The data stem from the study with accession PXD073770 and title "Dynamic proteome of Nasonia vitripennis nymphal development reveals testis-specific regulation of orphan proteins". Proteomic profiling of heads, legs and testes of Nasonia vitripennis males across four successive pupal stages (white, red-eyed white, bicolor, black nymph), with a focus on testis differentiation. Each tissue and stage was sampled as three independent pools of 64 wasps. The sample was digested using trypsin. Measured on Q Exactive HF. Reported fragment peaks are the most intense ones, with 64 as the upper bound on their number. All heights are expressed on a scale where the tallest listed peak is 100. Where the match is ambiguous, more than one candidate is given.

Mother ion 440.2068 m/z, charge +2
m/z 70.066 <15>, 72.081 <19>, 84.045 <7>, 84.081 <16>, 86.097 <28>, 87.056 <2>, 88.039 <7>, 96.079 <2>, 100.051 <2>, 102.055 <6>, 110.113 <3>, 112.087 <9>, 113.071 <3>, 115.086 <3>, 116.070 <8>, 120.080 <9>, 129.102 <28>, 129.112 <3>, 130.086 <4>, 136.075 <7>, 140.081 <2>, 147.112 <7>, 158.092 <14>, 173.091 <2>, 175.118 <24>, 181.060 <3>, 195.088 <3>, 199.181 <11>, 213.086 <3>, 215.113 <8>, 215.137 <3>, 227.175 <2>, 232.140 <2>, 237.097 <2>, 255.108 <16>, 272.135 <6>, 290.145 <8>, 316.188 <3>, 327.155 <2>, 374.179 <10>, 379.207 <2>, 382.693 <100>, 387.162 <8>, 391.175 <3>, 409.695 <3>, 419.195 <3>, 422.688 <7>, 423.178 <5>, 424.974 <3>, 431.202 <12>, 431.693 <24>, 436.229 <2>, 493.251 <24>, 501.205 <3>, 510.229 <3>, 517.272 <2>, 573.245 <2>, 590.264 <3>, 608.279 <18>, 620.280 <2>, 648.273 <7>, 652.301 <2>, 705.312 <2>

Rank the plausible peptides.
  DRDGGFGR, 99%

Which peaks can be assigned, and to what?
175.12 is y1 | 232.14 is y2 | 379.21 is y3 | 436.23 is y4 | 493.25 is y5 | 608.28 is y6 | 382.69 is y7(2+) | 272.14 is b2 | 387.16 is b3 | 501.21 is b5 | 648.27 is b6 | 158.09 is y1-NH3 | 215.11 is y2-NH3 | 590.26 is y6-H2O | 374.18 is y7-NH3(2+) | 255.11 is b2-NH3 | 88.04 is a1 | 620.28 is a6 | 431.20 is p-H2O(2+) | 431.69 is p-NH3(2+) | 112.09 is imm R-NH3 | 120.08 is imm F | 129.11 is imm R